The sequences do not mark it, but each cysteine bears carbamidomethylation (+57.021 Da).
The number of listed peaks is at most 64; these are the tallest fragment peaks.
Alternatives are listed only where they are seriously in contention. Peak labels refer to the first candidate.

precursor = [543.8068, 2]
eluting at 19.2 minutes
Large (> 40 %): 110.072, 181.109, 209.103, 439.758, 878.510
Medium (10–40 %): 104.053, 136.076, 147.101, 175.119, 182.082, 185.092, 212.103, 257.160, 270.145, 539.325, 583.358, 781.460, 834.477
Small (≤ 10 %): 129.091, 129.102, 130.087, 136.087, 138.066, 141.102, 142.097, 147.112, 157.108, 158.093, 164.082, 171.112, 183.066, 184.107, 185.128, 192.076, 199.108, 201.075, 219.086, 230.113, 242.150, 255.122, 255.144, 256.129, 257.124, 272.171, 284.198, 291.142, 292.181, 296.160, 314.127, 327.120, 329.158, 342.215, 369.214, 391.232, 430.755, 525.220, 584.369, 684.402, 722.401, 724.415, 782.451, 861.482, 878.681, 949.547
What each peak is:
  110.072 imm. H
  157.108 y1-H2O+
  158.093 y1-NH3+
  171.112 PT-CO internal
  175.119 y1+
  181.109 a2+
  199.108 PT internal
  209.103 b2+
  255.144 y2-NH3+
  272.171 y2+
  292.181 y5++
  296.160 PPT internal
  391.232 y7++
  430.755 y8-H2O++
  439.758 y8++
  583.358 y5+
  684.402 y6+
  781.460 y7+
  861.482 y8-NH3+
  878.510 y8+
  949.547 y9+
Sequence: HAPPTPITPR (prob. 99%)
PTMs: none | Mass error: +0.8 ppm | Intensity explained: 66% | Bond coverage: 7 of 9 | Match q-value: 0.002 | Measured neutral mass: 1085.599 Da

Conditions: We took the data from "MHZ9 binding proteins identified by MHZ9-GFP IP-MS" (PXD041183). Sample from Oryza sativa. Seedlings treated with ethylene, proteins extracted in NP-40 IP buffer, GFP-Trap bead immunoprecipitation, elution in SDS loading buffer; LC-MS/MS on a Q Exactive. Protease used: trypsin. Instrument | Q Exactive.